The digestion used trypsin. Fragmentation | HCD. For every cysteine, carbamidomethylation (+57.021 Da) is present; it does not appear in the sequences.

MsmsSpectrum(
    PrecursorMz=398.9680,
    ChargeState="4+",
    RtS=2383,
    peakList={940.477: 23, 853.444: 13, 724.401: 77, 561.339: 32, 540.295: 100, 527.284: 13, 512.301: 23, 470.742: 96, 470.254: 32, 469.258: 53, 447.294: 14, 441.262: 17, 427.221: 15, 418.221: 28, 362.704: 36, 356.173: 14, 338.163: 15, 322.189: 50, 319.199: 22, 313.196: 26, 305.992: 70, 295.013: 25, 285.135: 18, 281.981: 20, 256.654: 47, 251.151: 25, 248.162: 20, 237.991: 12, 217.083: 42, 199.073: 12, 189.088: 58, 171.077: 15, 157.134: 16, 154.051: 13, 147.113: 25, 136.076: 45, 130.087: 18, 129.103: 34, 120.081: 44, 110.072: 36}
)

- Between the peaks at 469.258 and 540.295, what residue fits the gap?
  The two peaks differ by 71.037; this matches alanine (A), residue mass 71.037.

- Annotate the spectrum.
  y1 = 147.113 | y2 = 248.162 | y3 = 319.199 | y4 = 447.294 | y5 = 561.339 | y6 = 724.401 | y6++ = 362.704 | y7 = 853.444 | y8 = 940.477 | y8++ = 470.742 | y9++ = 527.284 | b3 = 322.189 | b4 = 469.258 | b5 = 540.295 | y1-H2O = 129.103 | y1-NH3 = 130.087 | y7-H2O++ = 418.221 | a2 = 157.134 | a4 = 441.262 | a5 = 512.301 | internal SE-CO = 189.088 | internal SE-H2O = 199.073 | internal SE = 217.083 | internal LH = 251.151 | internal HF = 285.135 | internal HFA = 356.173 | imm(H) = 110.072 | imm(F) = 120.081 | imm(Y) = 136.076

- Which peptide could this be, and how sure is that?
  ALHFAISEYNKATK
Match confidence: 99%

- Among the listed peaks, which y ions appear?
  y1, y2, y3, y4, y5, y6, y7, y8 and y9.

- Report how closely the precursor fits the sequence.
  The theoretical value, m/z 398.9662, yields a relative error of +4.4 ppm.